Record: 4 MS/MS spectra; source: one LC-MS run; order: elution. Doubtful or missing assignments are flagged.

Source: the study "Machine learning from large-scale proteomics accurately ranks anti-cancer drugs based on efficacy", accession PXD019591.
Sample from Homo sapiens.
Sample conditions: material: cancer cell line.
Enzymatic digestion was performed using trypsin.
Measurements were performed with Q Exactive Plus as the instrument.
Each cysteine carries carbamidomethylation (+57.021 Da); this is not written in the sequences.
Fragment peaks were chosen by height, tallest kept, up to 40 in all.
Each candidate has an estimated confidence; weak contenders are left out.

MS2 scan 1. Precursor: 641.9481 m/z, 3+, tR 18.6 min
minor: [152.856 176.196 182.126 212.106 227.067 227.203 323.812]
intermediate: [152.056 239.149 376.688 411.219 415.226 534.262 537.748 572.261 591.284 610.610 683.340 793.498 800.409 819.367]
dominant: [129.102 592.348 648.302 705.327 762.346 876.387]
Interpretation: KQSAGPNS[+79.9663]PTGGGGGGGSGGTR
Reliability: 90%
Calculated monoisotopic mass: 1922.8232 Da
Explained peaks: 239.149 b2-H2O, 376.688 b8-H3PO4++, 415.226 b4, 534.262 y6, 537.748 y14++, 572.261 y15-H3PO4++, 591.284 y7, 648.302 y8, 683.340 b7, 705.327 y9, 762.346 y10, 819.367 y11, 876.387 y12

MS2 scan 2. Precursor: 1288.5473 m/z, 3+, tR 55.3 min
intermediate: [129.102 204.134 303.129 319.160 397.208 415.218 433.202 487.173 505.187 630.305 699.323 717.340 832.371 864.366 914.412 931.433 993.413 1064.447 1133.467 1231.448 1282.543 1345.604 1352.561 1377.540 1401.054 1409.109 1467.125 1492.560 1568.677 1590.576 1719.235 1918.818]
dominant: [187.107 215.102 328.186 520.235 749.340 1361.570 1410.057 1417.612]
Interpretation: DVISNTSDVIGTCEAADVAQKVDEDS[+79.9663]AEDTQSNDGK
Reliability: 99%
Calculated monoisotopic mass: 3862.6212 Da
Explained peaks: 129.102 y1-H2O, 187.107 a2, 204.134 y2, 215.102 b2, 303.129 internal SNT, 319.160 y3, 328.186 b3, 397.208 b4-H2O, 415.218 b4, 433.202 y4, 520.235 y5, 630.305 b6, 699.323 b7-H2O, 717.340 b7, 749.340 y7, 832.371 b8, 864.366 y8, 914.412 b9-NH3, 931.433 b9, 993.413 y9, 1064.447 y10, 1133.467 y11-H3PO4, 1231.448 y11, 1282.543 p-H2O+++, 1345.604 b13-NH3, 1361.570 y26-H3PO4++, 1377.540 y13-H3PO4, 1492.560 y14-H3PO4, 1568.677 y30-H3PO4++, 1918.818 y18-H3PO4

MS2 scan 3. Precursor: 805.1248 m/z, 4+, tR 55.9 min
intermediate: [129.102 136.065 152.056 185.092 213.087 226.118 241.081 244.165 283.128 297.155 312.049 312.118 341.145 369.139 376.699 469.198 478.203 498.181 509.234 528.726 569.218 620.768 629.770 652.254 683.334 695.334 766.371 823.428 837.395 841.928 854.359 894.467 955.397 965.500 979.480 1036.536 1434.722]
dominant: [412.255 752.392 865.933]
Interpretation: [+42.0106]-S[+79.9663]EAGEATTTTTTTLPQAPTEAAAAAPQDPAPK
Reliability: 90%
Calculated monoisotopic mass: 3216.4711 Da
Explained peaks: 129.102 y1-H2O, 185.092 internal DP-CO, 213.087 internal DP, 226.118 internal PQ, 241.081 b2-H3PO4, 244.165 y2, 297.155 internal PQA, 312.118 b3-H3PO4, 341.145 internal PQD, 369.139 b4-H3PO4, 376.699 y7++, 412.255 y4, 498.181 b5-H3PO4, 509.234 internal PQDPA, 569.218 b6-H3PO4, 752.392 y7, 823.428 y8, 865.933 y18++, 894.467 y9, 965.500 y10, 1036.536 y11, 1434.722 y15

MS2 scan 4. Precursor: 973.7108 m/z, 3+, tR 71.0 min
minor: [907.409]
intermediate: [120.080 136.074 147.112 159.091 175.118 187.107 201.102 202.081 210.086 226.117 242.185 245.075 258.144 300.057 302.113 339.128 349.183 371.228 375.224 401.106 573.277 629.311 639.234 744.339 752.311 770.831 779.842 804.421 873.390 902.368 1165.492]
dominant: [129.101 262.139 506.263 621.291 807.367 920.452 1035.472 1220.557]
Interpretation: LKEEEDEYET[+79.9663]S[+79.9663]GEGQDIWDMLDK
Reliability: 80%
Lower-ranked matches: LKEEEDEY[+79.9663]ETS[+79.9663]GEGQDIWDMLDK (10%); LKEEEDEY[+79.9663]ET[+79.9663]SGEGQDIWDMLDK (5%)
The site of the modification is ambiguous.
Explained peaks (first sequence): 129.101 y1-H2O, 136.074 immonium Y, 147.112 y1, 159.091 immonium W, 242.185 b2, 245.075 internal ED, 258.144 internal KE, 262.139 y2, 302.113 internal WD, 371.228 b3, 375.224 y3, 506.263 y4, 621.291 y5, 629.311 b5, 744.339 b6, 807.367 y6, 920.452 y7, 1035.472 y8, 1165.492 b9, 1220.557 y10